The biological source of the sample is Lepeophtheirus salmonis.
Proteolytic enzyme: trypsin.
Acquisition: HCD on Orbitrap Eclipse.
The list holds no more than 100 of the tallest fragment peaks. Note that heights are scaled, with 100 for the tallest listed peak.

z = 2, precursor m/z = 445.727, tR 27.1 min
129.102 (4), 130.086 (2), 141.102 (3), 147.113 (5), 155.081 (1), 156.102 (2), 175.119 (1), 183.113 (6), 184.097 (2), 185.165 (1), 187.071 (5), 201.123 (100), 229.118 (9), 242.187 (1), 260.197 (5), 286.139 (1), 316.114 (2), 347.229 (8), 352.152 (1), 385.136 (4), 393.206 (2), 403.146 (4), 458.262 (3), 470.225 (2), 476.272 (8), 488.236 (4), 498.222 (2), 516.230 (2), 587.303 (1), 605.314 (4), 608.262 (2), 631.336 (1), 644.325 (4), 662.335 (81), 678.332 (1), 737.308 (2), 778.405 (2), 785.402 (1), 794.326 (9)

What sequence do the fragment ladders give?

The precursor's neutral mass is 889.439 Da, given m/z 445.727 and charge 2+.

Start at 19.018 (water plus a proton) and follow the y series from the C-terminus:
y1 147.113: +128.095 = K
y2 260.197: +113.084 = L/I
y3 347.229: +87.032 = S
y4 476.272: +129.043 = E
y5 605.314: +129.042 = E
y6 662.335: +57.021 = G
How far from the last y ion to MH+? 228.11 = possibly D + L/I, or E + V, or M + P

b ions: N-terminus first, starting mass one proton (1.007):
b2 229.118: +228.111 = possibly D + L/I, or E + V, or M + P
b3 286.139: +57.021 = G

Sequence with mass gaps: <228.111>GEESLK. Mass does not tell L from I, so L stands for either.

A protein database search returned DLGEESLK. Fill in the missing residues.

228.111 Da is DL, whose residues add up to 228.111.
Calculated mass 889.439 Da; observed 889.439 Da.

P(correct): 0.99
Fragment annotation:
y1-H2O: 129.102
y1-NH3: 130.086
y1: 147.113
internal-GE: 187.071
a2: 201.123
b2: 229.118
y2-H2O: 242.187
y2: 260.197
b3: 286.139
internal-GEE: 316.114
y3: 347.229
internal-GEES: 403.146
y4-H2O: 458.262
y4: 476.272
y5-H2O: 587.303
y5: 605.314
y6-H2O: 644.325
y6: 662.335